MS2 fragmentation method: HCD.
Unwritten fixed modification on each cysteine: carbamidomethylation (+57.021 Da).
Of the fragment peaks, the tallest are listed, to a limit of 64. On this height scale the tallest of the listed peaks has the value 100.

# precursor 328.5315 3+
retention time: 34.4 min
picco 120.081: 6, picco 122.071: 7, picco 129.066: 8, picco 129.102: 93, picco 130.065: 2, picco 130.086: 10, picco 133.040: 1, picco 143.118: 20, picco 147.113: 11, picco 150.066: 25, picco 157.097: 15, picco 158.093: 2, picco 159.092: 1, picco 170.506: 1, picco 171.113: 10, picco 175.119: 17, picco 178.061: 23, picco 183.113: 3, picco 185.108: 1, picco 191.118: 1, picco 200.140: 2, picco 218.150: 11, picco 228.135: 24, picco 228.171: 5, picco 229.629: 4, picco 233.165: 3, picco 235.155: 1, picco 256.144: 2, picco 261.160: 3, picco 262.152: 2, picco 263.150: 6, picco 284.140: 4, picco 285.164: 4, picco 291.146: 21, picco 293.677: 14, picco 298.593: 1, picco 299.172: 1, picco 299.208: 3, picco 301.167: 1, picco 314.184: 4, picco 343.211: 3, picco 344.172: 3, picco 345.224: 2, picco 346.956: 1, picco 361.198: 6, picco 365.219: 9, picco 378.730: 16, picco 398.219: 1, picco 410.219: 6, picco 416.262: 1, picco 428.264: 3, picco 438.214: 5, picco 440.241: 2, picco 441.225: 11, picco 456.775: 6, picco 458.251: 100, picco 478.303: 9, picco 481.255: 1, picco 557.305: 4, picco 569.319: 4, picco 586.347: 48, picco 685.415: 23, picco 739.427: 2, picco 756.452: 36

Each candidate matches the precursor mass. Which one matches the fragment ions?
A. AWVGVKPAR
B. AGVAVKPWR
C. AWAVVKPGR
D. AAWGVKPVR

Candidate B: AGVAVKPWR. The b and y ion matches total 3 for A, 15 for B, 2 for C and 2 for D.

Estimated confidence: firm
Marked peaks: [(175.119, "y1 +R"), (361.198, "y2 +W"), (458.251, "y3 +P"), (229.629, "y3 2+"), (586.347, "y4 +K"), (293.677, "y4 2+"), (685.415, "y5 +V"), (343.211, "y5 2+"), (756.452, "y6 +A"), (378.730, "y6 2+"), (428.264, "y7 2+ +V"), (456.775, "y8 2+ +G"), (129.066, "b2 +AG"), (228.135, "b3 +V"), (299.172, "b4 +A"), (158.093, "y1-NH3"), (344.172, "y2-NH3"), (440.241, "y3-H2O"), (441.225, "y3-NH3"), (569.319, "y4-NH3"), (285.164, "y4-NH3 2+"), (739.427, "y6-NH3"), (200.140, "a3"), (129.102, "internal GV-CO"), (143.118, "internal VA-CO"), (157.097, "internal GV"), (171.113, "internal VA"), (228.171, "internal VK"), (256.144, "internal PW-CO"), (284.140, "internal PW"), (299.208, "internal AVK"), (159.092, "imm W")]